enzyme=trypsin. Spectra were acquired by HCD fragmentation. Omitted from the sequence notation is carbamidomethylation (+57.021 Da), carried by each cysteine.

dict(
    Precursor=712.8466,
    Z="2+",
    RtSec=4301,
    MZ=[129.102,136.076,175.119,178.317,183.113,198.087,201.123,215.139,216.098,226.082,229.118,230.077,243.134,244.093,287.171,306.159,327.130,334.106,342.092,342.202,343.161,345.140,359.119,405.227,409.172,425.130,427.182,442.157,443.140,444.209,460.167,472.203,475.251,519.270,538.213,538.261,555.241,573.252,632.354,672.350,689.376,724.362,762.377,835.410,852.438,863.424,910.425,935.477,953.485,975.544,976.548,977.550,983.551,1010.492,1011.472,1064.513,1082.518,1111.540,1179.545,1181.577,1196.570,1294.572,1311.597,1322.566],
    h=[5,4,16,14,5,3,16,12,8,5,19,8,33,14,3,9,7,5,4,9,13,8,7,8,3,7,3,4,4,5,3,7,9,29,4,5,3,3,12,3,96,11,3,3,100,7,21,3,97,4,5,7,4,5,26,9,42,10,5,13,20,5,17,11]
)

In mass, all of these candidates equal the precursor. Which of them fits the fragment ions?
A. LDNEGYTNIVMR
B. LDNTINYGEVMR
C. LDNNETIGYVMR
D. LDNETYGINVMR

Chosen: D (LDNETYGINVMR). Looking at matched b and y ions, we get 11 for A, 9 for B, 8 for C and 15 for D.

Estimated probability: 99%
Peaks accounted for: 136.076 imm(Y), 175.119 y1, 201.123 a2, 216.098 NE-CO internal, 226.082 NE-H2O internal, 229.118 b2, 230.077 DN internal, 244.093 NE internal, 306.159 y2, 327.130 NET-H2O internal, 343.161 b3, 345.140 NET internal, 359.119 DNE internal, 405.227 y3, 444.209 a4, 460.167 DNET internal, 472.203 b4, 519.270 y4, 555.241 b5-H2O, 573.252 b5, 632.354 y5, 672.350 y6-NH3, 689.376 y6, 835.410 y7-NH3, 852.438 y7, 935.477 y8-H2O, 953.485 y8, 1064.513 y9-H2O, 1082.518 y9, 1179.545 y10-NH3, 1196.570 y10, 1294.572 y11-NH3, 1311.597 y11